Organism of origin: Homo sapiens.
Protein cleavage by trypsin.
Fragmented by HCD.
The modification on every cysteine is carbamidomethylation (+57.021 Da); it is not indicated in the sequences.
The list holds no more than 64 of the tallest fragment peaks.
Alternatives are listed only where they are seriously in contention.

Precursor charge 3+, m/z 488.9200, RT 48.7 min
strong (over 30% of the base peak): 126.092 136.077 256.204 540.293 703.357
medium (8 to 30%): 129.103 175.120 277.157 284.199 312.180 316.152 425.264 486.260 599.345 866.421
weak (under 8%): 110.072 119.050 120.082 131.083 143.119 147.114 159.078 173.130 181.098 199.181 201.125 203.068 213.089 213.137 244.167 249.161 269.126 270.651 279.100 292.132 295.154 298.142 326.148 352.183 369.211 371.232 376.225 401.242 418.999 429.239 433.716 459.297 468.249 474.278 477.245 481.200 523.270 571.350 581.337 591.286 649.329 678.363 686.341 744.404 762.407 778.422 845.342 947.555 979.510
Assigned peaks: y1+ at 175.120, y2+ at 312.180, y3+ at 425.264, y3++ at 213.137, y4+ at 540.293, y4++ at 270.651, y5+ at 703.357, y5++ at 352.183, y6+ at 866.421, y6++ at 433.716, y7+ at 979.510, y9++ at 591.286, b2+ at 284.199, b3+ at 371.232, b4+ at 486.260, b5+ at 599.345, b6+ at 762.407, y2-NH3+ at 295.154, y4-NH3+ at 523.270, b4-H2O+ at 468.249, b5-H2O+ at 581.337, b6-H2O+ at 744.404, a1+ at 143.119, a2+ at 256.204, a5+ at 571.350, int(LS-CO) at 173.130, int(LS) at 201.125, int(SD) at 203.068, int(LY-CO) at 249.161, int(LY) at 277.157, int(YD) at 279.100, int(LSD-H2O) at 298.142, int(LSD) at 316.152, int(LSDL) at 429.239, immonium H at 110.072, immonium Y at 136.077
Sequence: [Acetyl]-KLSDLYYDIHR
Confidence: 90%
Mods: acetylation on the N-terminus; Matched intensity: 77%; Bonds covered: 9 of 10; Protein's organism: Homo sapiens; Order taken from the database: K1-L2